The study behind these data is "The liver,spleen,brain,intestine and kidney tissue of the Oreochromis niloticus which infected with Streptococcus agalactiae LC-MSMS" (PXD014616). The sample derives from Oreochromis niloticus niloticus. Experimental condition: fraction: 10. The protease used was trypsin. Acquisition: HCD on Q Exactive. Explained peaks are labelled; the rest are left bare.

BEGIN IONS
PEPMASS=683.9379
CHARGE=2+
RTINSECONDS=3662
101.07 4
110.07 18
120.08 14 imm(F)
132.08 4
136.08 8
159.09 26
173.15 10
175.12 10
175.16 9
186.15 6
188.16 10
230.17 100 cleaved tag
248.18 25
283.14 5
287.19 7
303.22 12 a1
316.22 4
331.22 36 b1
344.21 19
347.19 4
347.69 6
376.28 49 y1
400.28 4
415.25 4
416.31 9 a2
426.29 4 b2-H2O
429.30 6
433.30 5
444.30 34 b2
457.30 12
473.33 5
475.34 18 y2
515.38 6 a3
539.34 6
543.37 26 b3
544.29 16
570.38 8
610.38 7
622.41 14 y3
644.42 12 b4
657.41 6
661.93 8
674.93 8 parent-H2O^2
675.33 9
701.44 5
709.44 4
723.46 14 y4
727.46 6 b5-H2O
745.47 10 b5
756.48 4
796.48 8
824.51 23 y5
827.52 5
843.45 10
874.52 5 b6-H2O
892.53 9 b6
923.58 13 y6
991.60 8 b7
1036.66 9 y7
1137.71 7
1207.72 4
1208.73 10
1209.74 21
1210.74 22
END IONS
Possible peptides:
  (+229.16)-TLVTTFVK(+229.16) | very high
Formula: C59[13C]8H113N11[15N]2O16; Calculated monoisotopic mass: 1365.8637 Da; Precursor error: -1.8 ppm; Share of listed intensity explained: 54%; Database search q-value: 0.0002; Organism: Oreochromis niloticus; Measured neutral mass: 1365.861 Da; Stretches of unproven order: none